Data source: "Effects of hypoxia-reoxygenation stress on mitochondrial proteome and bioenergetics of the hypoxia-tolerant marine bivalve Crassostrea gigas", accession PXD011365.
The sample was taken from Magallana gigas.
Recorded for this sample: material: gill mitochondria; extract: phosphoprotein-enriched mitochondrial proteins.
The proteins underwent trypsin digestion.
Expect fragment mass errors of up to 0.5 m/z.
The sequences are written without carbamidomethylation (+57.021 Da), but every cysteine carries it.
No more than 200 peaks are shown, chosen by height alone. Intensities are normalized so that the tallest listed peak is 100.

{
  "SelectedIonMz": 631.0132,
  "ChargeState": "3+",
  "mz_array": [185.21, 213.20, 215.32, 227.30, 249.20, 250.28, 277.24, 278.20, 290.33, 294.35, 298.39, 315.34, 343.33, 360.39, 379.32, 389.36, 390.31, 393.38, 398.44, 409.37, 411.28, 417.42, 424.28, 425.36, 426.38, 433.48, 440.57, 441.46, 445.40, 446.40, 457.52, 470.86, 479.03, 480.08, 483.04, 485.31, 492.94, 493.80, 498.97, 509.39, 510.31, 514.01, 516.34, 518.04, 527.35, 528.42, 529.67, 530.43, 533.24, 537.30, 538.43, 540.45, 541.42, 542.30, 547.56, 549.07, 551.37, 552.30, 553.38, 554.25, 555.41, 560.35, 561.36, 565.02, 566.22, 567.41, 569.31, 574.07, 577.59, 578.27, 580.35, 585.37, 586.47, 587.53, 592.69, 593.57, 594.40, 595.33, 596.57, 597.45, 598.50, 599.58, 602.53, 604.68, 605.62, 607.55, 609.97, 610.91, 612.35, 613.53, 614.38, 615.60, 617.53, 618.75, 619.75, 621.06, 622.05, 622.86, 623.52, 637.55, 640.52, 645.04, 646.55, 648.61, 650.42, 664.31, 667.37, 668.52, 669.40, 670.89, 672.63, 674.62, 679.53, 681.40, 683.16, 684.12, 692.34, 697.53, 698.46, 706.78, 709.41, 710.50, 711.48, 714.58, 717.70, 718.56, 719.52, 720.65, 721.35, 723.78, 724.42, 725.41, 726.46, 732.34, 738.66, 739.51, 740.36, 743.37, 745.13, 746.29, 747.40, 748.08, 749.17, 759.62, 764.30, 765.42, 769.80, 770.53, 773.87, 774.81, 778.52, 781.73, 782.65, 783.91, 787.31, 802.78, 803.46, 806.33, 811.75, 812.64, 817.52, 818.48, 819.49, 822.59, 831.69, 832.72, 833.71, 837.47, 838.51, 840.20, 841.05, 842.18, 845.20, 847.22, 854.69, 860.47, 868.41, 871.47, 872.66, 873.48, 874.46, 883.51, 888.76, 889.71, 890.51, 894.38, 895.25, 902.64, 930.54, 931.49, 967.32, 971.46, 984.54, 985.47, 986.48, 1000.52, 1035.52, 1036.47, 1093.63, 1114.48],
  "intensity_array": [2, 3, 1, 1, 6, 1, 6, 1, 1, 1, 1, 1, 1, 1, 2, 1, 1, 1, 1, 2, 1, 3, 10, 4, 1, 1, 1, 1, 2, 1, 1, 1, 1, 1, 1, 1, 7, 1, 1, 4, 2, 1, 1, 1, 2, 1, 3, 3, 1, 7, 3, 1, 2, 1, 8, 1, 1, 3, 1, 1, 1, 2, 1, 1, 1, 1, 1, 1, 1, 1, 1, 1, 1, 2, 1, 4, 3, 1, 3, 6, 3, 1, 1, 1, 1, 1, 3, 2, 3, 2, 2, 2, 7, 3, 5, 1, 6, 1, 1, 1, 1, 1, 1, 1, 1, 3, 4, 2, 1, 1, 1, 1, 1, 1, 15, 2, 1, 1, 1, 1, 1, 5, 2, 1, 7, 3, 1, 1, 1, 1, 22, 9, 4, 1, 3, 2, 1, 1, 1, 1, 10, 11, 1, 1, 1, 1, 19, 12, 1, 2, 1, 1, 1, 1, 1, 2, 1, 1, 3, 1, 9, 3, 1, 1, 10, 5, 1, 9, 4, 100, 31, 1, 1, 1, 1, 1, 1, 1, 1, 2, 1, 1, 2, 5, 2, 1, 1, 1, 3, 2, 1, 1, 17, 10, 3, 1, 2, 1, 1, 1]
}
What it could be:
1. IVGQEIGTPLTDILEHR	almost certain
Calculated monoisotopic mass: 1890.0211 Da
Error: -1.7 ppm
Matched intensity: 27%
Backbone bonds with an ion: 5 of 16
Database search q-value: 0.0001
Order taken from the database: G3-Q4, I6-D12, I13-R17
Peaks accounted for:
185.21,a2
213.20,b2
424.28,y3-NH3
425.36,y3-NH3 iso1
527.35,b5
528.42,b5 iso1
537.30,y4-NH3
538.43,y4-NH3 iso1
667.37,y5
668.52,y5 iso1
683.16,y12++
747.40,y13++
840.20,y15++
889.71,y16++